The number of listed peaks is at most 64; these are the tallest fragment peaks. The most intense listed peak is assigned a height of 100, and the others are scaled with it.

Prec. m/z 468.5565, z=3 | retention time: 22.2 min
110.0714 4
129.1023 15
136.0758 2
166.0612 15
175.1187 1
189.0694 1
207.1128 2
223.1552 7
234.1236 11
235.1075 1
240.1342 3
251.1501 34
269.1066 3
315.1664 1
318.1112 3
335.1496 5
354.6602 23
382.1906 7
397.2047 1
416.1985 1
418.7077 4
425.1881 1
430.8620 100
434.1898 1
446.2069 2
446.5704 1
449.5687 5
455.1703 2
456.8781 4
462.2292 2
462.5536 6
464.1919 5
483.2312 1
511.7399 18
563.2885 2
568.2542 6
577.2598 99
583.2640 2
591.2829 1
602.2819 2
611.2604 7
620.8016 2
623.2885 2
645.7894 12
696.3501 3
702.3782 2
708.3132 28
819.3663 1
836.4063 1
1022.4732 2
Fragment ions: 175.1187 [y1], 335.1496 [y2], 464.1919 [y3], 611.2604 [y4], 708.3132 [y5], 354.6602 [y5^2], 836.4063 [y6], 418.7077 [y6^2], 483.2312 [y7^2], 1022.4732 [y8], 511.7399 [y8^2], 577.2598 [y9^2], 645.7894 [y10^2], 430.8620 [y10^3], 251.1501 [b2], 382.1906 [b3], 568.2542 [b5], 696.3501 [b6], 397.2047 [b7^2], 462.2292 [b8-NH3^2], 223.1552 [a2], 462.5536 [p-H2O^3], 189.0694 [int MG], 269.1066 [int HM], 315.1664 [int GEK], 318.1112 [int MGE], 446.2069 [int MGEK], 455.1703 [int HMGE], 110.0714 [imm(H)]
Sequence: IHMGEKPFEC[Carbamidomethyl]R
Conf.: very high, 99%
Mods: carbamidomethylation on C10
Molecular formula: C60H94N18O17S2
Theoretical neutral mass: 1402.6486 Da
Intensity explained: 83%
Bonds covered: 10 of 10
Precursor neutral mass: 1402.648 Da
Residues whose order the peaks leave open: none

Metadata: The sample: run type: standard. Precursor fragmentation: HCD. The sample consists of synthetic peptides.